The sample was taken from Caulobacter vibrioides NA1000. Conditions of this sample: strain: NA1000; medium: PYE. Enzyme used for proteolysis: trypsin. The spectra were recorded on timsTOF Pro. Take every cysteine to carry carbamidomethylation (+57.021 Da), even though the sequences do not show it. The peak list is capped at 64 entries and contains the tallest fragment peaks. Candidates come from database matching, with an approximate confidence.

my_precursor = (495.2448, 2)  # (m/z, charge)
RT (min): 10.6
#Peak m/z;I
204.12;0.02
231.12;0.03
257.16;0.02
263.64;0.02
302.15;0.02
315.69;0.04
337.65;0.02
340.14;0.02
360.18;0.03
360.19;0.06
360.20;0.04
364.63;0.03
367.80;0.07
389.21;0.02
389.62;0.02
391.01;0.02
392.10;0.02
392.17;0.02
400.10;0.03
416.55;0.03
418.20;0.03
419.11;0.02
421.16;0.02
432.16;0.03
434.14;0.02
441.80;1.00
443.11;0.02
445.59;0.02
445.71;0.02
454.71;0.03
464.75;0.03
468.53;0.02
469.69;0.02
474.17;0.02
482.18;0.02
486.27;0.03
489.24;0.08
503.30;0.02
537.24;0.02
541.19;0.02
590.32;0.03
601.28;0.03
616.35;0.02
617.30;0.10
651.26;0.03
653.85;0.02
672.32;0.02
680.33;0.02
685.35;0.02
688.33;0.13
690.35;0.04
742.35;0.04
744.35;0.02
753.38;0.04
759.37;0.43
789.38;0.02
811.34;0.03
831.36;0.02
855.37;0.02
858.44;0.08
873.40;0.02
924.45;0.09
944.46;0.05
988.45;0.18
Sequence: MVAAQENAR
Probability: 99%
Molecular formula: C39H68N14O14S | Monoisotopic mass: 988.4760 Da | Mass error: -1.0 ppm | Matched intensity: 26% | Source protein: Energy-dependent translational throttle protein EttA (ettA, A0A0H3CA59) | Position in protein: 295-303
Peak identities: 759.37 -> y7, 688.33 -> y6, 617.30 -> y5, 489.24 -> y4, 858.44 -> y8, 742.35 -> y7-NH3, 360.20 -> y3, 231.12 -> b2, 302.15 -> b3